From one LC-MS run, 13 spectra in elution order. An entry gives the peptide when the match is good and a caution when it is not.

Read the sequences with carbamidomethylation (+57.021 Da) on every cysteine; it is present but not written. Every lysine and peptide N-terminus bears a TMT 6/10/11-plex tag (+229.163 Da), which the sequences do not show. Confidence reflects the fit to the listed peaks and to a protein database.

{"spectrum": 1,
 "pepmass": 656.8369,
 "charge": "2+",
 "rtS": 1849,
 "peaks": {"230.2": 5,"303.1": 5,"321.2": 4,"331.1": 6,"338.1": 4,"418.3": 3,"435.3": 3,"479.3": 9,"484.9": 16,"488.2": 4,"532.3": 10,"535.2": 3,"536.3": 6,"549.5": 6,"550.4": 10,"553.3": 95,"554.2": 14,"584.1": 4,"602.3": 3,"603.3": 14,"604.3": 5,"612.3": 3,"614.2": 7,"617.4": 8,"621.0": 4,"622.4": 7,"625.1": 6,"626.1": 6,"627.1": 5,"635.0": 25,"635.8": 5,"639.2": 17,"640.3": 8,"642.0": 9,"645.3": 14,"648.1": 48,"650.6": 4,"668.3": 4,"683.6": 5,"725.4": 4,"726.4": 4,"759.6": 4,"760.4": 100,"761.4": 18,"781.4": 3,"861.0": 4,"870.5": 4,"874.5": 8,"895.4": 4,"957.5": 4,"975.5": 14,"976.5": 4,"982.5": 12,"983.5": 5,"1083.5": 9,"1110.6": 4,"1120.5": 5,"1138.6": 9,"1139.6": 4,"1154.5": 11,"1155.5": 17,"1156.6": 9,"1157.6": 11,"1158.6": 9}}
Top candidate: TSNIDNTYR
Confidence: confident
Other candidates: none
Calculated monoisotopic mass: 1311.6622 Da
Annotated peaks: b5 (760.4) | y4 (553.3) | precursor-18(2+) (648.1) | b5 isotope (761.4) | y4 isotope (554.2) | b7 (975.5) | b4 (645.3) | y8 (982.5) | b3 (532.3) | b8 (1138.6) | b6 (874.5) | b1 (331.1) | y4-17 (536.3) | a1 (303.1) | y8 isotope (983.5) | b8-18 (1120.5) | b7 isotope (976.5) | y5 (668.3) | y7 (895.4) | b8 isotope (1139.6) | y2 (338.1) | a8 (1110.6) | y2-17 (321.2) | b7-18 (957.5) | y6 (781.4) | b2 (418.3)

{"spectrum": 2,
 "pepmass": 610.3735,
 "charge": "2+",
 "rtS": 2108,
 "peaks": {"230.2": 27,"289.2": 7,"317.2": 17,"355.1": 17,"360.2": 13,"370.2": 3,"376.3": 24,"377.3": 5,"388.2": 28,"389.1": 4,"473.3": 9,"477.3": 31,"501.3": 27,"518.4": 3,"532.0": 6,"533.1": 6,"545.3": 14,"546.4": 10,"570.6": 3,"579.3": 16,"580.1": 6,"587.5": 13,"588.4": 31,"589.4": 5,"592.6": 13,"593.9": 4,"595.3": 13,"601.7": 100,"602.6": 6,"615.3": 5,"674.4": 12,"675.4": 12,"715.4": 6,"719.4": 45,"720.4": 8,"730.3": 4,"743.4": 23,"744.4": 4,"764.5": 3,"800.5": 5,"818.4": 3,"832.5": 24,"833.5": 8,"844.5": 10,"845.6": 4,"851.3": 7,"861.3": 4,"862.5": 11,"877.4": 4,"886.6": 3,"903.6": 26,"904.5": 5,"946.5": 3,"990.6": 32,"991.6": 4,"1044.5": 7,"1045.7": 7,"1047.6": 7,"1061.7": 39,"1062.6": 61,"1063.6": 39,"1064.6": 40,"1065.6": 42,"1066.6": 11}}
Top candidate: SALNQTK
Confidence: probable
Other candidates: none
Calculated monoisotopic mass: 1218.7338 Da
Annotated peaks: precursor-18(2+) (601.7) | y4 (719.4) | y2 (477.3) | b2 (388.2) | b3 (501.3) | y6 (903.6) | y1 (376.3) | y5 (832.5) | b5 (743.4) | b1 (317.2) | y3-18 or a4 (587.5) | a2 or y4(2+) (360.2) | b6 (844.5) | a3 (473.3) | y5 isotope (833.5) | y4 isotope (720.4) | a1 (289.2) | a5 (715.4) | b4 (615.3) | y6 isotope (904.5) | y1 isotope (377.3) | b2 isotope (389.1) | b6 isotope (845.6) | b5 isotope (744.4) | y6-17 (886.6) | b2-18 (370.2)

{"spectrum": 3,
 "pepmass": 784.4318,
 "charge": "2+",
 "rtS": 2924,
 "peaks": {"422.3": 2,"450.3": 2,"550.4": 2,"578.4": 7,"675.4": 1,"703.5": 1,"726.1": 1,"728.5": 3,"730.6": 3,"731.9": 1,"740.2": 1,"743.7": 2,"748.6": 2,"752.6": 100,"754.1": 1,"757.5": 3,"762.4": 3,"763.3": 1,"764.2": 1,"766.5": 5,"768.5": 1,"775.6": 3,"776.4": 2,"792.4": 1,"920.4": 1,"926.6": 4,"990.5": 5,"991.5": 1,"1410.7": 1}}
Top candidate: GYQPTPAM[Oxidation]TK
Confidence: probable
Other candidates: none
Calculated monoisotopic mass: 1566.8482 Da
Annotated peaks: b3 (578.4) | y7 (990.5) | b7-18 (926.6) | precursor-18(2+) (775.6) | b2 (450.3) | a2 (422.3) | y7 isotope (991.5) | b4 (675.4)

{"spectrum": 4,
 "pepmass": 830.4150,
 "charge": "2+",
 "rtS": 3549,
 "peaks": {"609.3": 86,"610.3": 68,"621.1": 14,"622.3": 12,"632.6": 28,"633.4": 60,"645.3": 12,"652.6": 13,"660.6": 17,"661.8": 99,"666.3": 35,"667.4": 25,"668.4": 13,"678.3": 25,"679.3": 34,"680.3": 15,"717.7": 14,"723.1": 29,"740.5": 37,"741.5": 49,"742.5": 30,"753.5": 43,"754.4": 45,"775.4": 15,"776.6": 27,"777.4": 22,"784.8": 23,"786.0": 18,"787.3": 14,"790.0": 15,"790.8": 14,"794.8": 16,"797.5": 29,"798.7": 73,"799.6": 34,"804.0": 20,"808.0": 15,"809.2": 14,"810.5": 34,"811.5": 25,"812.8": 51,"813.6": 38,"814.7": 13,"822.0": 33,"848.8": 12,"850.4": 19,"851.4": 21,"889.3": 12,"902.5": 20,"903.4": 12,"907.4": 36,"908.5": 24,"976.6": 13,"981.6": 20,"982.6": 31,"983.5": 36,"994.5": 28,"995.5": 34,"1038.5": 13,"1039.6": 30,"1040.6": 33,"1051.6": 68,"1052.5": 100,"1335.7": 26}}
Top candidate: unidentified

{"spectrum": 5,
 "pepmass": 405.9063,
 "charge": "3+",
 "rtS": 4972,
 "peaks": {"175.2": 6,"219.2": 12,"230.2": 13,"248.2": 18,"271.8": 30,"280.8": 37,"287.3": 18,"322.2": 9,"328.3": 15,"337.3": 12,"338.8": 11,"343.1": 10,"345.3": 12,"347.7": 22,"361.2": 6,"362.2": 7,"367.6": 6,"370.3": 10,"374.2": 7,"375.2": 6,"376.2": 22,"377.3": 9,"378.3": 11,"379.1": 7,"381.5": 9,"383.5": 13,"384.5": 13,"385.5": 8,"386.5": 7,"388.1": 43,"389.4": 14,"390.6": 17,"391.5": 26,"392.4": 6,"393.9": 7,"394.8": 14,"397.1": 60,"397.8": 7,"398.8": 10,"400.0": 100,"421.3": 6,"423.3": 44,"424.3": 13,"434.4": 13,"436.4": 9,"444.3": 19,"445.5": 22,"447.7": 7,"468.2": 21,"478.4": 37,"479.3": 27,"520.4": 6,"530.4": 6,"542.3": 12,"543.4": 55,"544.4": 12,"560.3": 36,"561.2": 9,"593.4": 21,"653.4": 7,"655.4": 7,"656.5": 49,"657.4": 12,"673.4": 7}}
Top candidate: DVVLHTFR
Confidence: probable
Other candidates: none
Calculated monoisotopic mass: 1214.6974 Da
Annotated peaks: precursor-18(3+) (400.0) | b5(2+) (397.1) | b3 (543.4) | b4 (656.5) | y3 (423.3) | y4(2+) (280.8) | y4 (560.3) | b2 (444.3) | y3 isotope (424.3) | b3 isotope (544.4) | b1 (345.3) | y5(2+) (337.3) | b4 isotope (657.4) | y4 isotope (561.2) | y7(2+) (436.4) | y2 (322.2) | y5-18 (655.4) | b6(2+) (447.7) | y5 (673.4) | y1 (175.2)

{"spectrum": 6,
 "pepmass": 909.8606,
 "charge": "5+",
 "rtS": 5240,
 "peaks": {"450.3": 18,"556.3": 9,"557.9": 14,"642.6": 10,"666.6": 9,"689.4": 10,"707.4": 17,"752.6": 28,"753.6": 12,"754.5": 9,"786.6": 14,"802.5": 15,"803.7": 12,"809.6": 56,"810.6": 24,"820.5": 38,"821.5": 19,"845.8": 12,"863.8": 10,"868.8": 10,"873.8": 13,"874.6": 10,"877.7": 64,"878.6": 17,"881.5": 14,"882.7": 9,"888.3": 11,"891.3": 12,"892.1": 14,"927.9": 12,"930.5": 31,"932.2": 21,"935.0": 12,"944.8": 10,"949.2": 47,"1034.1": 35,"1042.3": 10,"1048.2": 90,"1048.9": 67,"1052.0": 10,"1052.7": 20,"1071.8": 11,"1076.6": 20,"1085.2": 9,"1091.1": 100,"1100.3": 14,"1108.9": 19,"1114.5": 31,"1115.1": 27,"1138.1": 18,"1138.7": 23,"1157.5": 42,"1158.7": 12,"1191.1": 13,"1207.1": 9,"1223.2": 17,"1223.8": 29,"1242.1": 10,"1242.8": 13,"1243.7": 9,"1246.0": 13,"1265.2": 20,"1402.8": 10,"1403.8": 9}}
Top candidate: not identified

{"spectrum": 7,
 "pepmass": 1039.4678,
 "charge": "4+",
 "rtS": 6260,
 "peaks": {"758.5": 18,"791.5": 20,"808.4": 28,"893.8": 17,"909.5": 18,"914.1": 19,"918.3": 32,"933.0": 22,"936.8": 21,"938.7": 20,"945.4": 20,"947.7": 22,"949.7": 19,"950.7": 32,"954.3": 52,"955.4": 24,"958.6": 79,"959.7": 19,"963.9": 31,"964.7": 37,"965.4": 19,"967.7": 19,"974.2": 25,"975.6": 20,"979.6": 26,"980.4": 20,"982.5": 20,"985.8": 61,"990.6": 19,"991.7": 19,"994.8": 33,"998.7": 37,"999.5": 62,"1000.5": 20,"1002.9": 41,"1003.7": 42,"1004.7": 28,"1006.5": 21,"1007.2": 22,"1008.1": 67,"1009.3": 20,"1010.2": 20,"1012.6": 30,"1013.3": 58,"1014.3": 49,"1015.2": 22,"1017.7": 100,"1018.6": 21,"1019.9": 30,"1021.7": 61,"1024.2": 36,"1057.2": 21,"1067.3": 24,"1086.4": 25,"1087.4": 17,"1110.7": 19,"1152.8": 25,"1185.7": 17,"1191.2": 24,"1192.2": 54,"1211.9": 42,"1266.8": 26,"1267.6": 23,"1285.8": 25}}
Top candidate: unassigned

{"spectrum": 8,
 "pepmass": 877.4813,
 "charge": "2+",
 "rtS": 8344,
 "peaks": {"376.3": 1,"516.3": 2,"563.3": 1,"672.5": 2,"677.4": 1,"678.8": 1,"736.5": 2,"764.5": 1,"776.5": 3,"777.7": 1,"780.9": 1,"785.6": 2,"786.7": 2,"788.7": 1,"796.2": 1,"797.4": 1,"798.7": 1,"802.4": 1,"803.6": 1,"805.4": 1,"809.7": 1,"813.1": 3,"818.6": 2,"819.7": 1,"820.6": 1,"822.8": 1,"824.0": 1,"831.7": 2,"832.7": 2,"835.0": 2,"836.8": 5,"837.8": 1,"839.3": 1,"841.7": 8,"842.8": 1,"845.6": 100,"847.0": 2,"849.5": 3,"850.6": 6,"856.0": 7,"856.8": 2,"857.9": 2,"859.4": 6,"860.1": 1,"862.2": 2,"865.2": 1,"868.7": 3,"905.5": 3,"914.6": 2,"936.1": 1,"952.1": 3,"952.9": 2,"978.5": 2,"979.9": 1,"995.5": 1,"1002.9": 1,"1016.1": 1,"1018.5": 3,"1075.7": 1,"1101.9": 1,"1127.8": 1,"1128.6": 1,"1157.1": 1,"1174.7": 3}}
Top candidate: GFENVELGVM[Oxidation]GK
Confidence: probable
Other candidates: none
Calculated monoisotopic mass: 1752.9486 Da
Annotated peaks: b6 (905.5) | y6 (849.5) | b5 (776.5) | b7 (1018.5) | precursor-18(2+) (868.7) | y5 (736.5)

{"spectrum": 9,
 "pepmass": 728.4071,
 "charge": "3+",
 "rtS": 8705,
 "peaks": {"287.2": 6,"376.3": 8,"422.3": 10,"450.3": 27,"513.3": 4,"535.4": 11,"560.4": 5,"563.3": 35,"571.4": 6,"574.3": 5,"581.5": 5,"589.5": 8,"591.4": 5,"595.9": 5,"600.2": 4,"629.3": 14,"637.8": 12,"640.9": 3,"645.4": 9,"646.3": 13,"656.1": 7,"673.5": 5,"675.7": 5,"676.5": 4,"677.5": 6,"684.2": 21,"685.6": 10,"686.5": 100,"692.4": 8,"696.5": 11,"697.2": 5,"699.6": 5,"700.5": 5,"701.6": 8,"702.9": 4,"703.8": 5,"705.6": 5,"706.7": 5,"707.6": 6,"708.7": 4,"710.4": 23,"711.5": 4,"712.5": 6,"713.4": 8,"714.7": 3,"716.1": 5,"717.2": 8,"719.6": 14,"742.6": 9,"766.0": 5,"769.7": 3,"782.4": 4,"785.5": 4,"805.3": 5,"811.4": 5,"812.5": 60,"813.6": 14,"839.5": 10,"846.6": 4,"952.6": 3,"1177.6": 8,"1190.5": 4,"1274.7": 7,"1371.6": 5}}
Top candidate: DLLLQPPPQLGHAGAEAAR
Confidence: confident
Other candidates: none
Calculated monoisotopic mass: 2182.2061 Da
Annotated peaks: y14(2+) (686.5) | b5 (812.5) | b4 (684.2) | b5 isotope (813.6) | y13(2+) (637.8) | y9 (839.5) | y7 (645.4) | y12(2+) (589.5) | b11-18(2+) (692.4) | b11(2+) (701.6) | y12 (1177.6) | y13 (1274.7) | b3 (571.4) | y14 (1371.6) | y6 (574.3) | y8 (782.4) | y10 (952.6)

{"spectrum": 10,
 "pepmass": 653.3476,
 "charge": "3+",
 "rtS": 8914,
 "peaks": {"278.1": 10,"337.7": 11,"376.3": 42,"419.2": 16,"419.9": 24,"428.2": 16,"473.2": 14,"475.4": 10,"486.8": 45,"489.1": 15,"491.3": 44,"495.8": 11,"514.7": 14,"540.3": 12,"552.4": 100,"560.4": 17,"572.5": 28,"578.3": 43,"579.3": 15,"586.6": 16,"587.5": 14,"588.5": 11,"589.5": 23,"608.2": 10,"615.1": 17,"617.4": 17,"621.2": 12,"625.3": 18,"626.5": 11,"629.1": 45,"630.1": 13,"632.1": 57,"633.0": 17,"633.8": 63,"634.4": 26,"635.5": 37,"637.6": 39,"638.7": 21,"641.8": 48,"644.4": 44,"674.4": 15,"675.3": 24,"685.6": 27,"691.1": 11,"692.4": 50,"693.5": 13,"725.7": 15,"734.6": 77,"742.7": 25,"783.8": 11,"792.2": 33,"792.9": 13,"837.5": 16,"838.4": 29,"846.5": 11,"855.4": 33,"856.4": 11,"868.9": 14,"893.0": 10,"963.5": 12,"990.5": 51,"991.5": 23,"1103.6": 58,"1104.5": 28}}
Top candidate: WIDTTSGIYNSDK
Confidence: confident
Other candidates: none
Calculated monoisotopic mass: 1957.0199 Da
Annotated peaks: b8(2+) (552.4) | b11(2+) (734.6) | b9(2+) (633.8) | b8 (1103.6) | b7 (990.5) | y4 (692.4) | b7-18(2+) (486.8) | b3 (644.4) | y2 (491.3) | y3 (578.3) | y1 (376.3) | y5 (855.4) | b12(2+) (792.2) | y5-17 (838.4) | b8 isotope (1104.5) | y4-17 (675.3) | b7 isotope (991.5) | y3-18 (560.4) | y5(2+) (428.2) | y5-18 (837.5) | y4-18 (674.4) | y3 isotope (579.3) | y4 isotope (693.5) | b5 (846.5) | b10(2+) (691.1) | y5 isotope (856.4) | b7(2+) (495.8)

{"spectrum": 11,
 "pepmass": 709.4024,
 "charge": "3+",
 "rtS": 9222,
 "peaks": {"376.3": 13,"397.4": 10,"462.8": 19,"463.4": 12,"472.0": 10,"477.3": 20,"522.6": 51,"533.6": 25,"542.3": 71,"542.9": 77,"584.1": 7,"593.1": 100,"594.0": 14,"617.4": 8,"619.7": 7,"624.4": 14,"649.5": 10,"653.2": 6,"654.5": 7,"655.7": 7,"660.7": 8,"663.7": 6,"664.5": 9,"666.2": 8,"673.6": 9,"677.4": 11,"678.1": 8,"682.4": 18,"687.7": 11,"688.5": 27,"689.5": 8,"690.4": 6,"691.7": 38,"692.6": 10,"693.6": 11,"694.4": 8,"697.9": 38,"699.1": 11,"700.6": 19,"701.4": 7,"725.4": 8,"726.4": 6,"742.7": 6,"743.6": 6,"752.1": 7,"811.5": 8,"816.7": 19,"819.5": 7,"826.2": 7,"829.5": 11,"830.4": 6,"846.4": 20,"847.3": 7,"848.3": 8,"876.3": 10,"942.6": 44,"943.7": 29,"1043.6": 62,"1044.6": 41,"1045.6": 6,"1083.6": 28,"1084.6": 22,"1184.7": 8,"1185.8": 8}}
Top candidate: AIINSTITPNM[Oxidation]TFTK
Confidence: confident
Other candidates: none
Calculated monoisotopic mass: 2125.1859 Da
Annotated peaks: y8(2+) (593.1) | y7(2+) (542.3) | b8 (1043.6) | b8(2+) (522.6) | b7 (942.6) | b8 isotope (1044.6) | b7 isotope (943.7) | y7 (1083.6) | y7 isotope (1084.6) | y2 (477.3) | b7-18(2+) (462.8) | y3 (624.4) | y1 (376.3) | b6 (829.5) | b7(2+) (472.0) | y9(2+) (649.5) | b14(2+) (876.3) | b6-18 (811.5) | y8 (1184.7) | y4 (725.4) | b12(2+) (752.1) | b6 isotope (830.4)

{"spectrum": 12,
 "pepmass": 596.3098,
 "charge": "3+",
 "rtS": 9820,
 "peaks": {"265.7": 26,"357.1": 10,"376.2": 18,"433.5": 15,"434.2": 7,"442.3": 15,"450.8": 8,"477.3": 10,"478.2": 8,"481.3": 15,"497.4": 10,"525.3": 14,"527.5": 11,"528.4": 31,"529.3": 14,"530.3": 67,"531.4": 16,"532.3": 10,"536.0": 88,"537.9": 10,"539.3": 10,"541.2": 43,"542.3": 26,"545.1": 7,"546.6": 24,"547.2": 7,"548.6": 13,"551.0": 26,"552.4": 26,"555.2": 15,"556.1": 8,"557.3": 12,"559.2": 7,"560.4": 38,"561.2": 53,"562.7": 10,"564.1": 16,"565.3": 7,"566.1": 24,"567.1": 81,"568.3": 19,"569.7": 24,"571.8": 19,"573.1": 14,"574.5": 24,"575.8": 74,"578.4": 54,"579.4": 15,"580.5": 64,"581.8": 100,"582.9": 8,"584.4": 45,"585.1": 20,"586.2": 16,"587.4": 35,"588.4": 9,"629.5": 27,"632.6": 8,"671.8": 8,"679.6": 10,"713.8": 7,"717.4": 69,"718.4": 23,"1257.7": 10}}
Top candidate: unidentified

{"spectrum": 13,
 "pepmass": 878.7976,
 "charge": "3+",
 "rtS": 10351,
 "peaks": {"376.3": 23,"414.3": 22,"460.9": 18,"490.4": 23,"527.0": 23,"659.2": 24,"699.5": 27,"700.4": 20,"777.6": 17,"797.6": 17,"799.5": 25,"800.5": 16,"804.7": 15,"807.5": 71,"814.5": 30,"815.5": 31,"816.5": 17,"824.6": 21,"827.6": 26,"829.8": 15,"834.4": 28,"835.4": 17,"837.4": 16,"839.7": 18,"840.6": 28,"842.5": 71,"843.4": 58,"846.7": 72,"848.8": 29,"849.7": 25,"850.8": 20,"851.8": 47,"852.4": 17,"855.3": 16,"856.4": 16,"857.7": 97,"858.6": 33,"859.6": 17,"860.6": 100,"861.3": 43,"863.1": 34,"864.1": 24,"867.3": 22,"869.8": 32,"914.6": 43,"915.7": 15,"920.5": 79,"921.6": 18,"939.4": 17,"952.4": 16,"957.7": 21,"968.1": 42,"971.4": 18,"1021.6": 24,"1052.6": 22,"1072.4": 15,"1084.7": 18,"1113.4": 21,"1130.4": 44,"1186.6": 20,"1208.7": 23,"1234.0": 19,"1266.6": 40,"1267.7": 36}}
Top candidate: unknown

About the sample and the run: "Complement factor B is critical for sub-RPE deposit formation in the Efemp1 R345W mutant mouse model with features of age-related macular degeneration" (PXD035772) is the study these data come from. Sampled organism(s): Mus musculus. Enzyme used for proteolysis: trypsin. The mass spectrometer used was Orbitrap Fusion Lumos, with CID as the fragmentation method. Fragment masses are of low resolution, good to about 0.5 m/z.